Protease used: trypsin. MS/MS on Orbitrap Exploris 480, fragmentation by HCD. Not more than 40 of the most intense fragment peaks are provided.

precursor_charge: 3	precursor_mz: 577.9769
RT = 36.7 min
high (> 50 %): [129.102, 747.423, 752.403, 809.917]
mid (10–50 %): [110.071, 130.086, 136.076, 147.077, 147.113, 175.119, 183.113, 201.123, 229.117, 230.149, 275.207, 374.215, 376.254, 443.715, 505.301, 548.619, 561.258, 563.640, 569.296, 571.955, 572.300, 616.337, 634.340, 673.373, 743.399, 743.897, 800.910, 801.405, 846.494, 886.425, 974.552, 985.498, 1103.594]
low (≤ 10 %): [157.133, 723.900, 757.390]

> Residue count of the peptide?
Length: 15 residues.

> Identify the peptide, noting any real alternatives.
{"LN[+0.9840]GTNKEQVIEETKK": "99%"}

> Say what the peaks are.
129.102 is y(1)-H2O+, 130.086 is y(1)-NH3+, 147.113 is y(1)+, 201.123 is a(2)+, 229.117 is b(2)+, 230.149 is internal TK, 275.207 is y(2)+, 374.215 is y(6)++, 376.254 is y(3)+, 443.715 is b(8)++, 505.301 is y(4)+, 572.300 is precursor-NH3+++, 634.340 is y(5)+, 673.373 is y(11)++, 723.900 is y(12)++, 743.399 is y(13)-H2O++, 743.897 is y(13)-NH3++, 747.423 is y(6)+, 752.403 is y(13)++, 800.910 is y(14)-H2O++, 801.405 is y(14)-NH3++, 809.917 is y(14)++, 846.494 is y(7)+, 886.425 is b(8)+, 974.552 is y(8)+, 985.498 is b(9)+, 1103.594 is y(9)+

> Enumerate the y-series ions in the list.
y1, y2, y3, y4, y5, y6, y7, y8, y9, y11, y12, y13 and y14.

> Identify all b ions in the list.
b2, b8 and b9.